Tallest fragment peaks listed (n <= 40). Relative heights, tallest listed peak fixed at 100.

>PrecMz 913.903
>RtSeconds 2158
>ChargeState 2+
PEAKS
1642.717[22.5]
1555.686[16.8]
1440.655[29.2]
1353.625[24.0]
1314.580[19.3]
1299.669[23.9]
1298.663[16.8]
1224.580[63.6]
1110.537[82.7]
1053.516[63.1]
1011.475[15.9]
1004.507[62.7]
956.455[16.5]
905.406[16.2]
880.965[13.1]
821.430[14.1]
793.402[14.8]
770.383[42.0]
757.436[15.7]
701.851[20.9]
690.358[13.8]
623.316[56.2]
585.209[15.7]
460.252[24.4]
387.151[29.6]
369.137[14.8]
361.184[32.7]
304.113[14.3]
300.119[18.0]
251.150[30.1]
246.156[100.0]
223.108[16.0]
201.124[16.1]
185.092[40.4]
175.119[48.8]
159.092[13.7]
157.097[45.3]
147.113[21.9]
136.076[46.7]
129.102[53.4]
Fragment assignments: y1 at 175.119; y2 at 246.156; y3 at 361.184; y4 at 460.252; y5 at 623.316; y6 at 770.383; y7 at 956.455; y8 at 1053.516; y9 at 1110.537; y10 at 1224.580; y11 at 1353.625; y12 at 1440.655; y13 at 1555.686; y14 at 1642.717; b2 at 185.092; b4 at 387.151; b4-18 at 369.137; b6-18 at 585.209; a2 at 157.097; int(PSD) at 300.119; immonium Y at 136.076; immonium W at 159.092
ID: SPSDSENGPWFYVDAR
Conf.: near certain
Alternative assignments: none close
Mods: none | Chemical formula: C81H111N21O28 | Theoretical neutral mass: 1825.7907 Da | Matched intensity: 68% | Backbone bonds with an ion: 14 of 15 | Stretches of unproven order: S1-P2

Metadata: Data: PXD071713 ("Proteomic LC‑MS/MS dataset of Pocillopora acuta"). Sample species: Pocillopora acuta. Recorded for this sample: material: whole larvae (pool of 10); time: stage 4 settler. Protein digestion was performed with trypsin. Instrument = Q Exactive HF; fragmentation = HCD.